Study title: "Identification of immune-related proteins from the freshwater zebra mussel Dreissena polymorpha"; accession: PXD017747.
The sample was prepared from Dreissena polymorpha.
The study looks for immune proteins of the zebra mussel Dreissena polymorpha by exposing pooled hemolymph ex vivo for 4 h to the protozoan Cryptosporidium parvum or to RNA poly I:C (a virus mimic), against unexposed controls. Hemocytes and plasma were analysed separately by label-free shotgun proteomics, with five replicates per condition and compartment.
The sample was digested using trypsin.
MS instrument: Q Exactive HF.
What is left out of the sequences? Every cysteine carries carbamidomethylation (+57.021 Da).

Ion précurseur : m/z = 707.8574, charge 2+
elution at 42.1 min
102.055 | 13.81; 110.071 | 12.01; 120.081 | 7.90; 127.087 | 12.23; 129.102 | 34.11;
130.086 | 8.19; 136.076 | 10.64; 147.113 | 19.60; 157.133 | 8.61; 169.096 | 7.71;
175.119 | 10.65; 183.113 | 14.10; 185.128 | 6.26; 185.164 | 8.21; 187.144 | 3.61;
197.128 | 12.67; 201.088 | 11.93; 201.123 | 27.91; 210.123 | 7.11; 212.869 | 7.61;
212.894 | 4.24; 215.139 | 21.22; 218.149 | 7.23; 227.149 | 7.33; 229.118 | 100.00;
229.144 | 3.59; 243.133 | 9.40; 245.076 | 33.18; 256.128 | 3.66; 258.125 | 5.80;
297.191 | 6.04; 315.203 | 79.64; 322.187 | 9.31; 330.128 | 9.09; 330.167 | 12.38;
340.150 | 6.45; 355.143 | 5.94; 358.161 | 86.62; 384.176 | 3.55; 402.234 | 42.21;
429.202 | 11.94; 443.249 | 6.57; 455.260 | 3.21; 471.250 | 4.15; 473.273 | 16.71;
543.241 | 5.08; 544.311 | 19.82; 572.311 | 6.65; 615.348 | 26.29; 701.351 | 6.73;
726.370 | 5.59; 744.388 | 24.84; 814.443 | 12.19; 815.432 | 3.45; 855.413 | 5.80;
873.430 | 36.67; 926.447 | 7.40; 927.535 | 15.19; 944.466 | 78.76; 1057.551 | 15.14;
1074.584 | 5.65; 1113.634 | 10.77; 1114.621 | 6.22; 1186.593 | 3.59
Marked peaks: 147.113: y1+; 218.149: y2+; 315.203: y3+; 402.234: y4+; 473.273: y5+; 544.311: y6+; 615.348: y7+; 744.388: y8+; 873.430: y9+; 944.466: y10+; 1057.551: y11+; 1186.593: y12+; 229.118: b2+; 358.161: b3+; 129.102: y1-H2O+; 130.086: y1-NH3+; 297.191: y3-H2O+; 455.260: y5-H2O+; 726.370: y8-H2O+; 855.413: y9-H2O+; 340.150: b3-H2O+; 201.123: a2+; 330.167: a3+; 157.133: int(IA-CO); 169.096: int(PA); 185.128: int(IA); 201.088: int(AE); 215.139: int(EI-CO); 243.133: int(EI); 245.076: int(DE); 256.128: int(ASP); 330.128: int(AEE); 102.055: immonium E
Possible sequences:
1) LDEIAEEAAASPAK [very strong, 99%]
Mods: none; Elemental formula: C60H99N15O24; Intensity explained: 76%; Bond coverage: 12 of 13; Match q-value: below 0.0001; Protein: Uncharacterized protein (DPMN_130614, A0A9D4HBB2); Protein positions: 61-74; Neutral mass: 1413.700 Da; Order taken from the database: L1-D2